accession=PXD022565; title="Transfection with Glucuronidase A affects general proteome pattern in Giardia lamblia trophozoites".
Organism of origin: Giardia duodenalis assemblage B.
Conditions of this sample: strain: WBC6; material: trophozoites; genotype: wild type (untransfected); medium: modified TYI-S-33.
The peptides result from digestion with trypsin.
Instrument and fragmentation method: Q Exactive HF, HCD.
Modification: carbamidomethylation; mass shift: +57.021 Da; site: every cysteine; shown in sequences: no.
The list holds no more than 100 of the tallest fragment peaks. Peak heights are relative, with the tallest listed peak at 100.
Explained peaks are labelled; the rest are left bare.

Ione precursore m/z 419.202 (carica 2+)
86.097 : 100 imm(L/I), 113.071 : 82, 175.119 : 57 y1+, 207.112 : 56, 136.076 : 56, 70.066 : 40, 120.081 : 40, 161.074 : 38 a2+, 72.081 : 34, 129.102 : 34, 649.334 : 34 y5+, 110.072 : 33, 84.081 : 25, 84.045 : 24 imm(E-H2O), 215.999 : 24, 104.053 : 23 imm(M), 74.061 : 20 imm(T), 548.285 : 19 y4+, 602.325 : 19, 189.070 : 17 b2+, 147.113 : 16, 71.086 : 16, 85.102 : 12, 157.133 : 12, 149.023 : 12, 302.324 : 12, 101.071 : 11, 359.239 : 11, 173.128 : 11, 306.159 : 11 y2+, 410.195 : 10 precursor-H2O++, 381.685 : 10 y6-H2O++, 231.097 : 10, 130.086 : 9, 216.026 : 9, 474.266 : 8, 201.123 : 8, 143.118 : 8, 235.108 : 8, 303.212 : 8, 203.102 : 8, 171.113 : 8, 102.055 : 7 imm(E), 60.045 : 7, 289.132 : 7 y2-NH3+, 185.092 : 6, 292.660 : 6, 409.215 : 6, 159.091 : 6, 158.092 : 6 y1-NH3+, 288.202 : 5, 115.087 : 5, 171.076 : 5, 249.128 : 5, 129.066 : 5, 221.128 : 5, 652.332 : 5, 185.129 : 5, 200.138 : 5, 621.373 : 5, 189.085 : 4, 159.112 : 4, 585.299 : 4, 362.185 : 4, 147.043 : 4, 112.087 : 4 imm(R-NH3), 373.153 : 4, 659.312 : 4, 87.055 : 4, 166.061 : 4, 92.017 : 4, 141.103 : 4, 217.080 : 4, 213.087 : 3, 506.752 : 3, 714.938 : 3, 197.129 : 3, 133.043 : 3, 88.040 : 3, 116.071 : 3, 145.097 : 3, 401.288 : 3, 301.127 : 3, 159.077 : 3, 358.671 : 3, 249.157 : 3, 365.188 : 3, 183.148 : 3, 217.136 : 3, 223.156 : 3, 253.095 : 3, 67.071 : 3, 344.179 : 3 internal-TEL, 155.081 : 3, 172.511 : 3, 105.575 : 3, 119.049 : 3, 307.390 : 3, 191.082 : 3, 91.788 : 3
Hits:
  GMTELMR (confidence 0.90)
PTMs: none
Explained intensity: 32%
Bond coverage: 4 of 6
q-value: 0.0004
Residues whose order the peaks leave open: G1-M2, E4-L5